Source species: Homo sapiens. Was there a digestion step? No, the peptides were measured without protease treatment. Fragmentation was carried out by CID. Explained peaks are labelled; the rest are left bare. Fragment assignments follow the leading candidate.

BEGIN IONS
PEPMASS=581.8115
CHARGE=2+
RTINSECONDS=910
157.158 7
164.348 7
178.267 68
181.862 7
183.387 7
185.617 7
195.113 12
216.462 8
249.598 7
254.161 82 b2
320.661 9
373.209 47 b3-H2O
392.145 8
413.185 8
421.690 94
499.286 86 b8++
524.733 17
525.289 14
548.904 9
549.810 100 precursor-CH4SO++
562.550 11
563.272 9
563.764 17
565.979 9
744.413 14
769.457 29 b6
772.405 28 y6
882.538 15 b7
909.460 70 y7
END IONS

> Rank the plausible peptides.
RPHHKILDM(ox) (high)

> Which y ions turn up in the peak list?
y6 and y7.

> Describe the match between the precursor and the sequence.
Calculation gives m/z 581.8111, hence an error of +0.6 ppm.

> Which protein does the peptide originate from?
RNA cytosine C(5)-methyltransferase NSUN2 (NSUN2, Q08J23), residues 175 to 183.

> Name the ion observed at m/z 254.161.
The signal at m/z 254.161 is annotated b2: the first 2 residues (RP), charge 1+.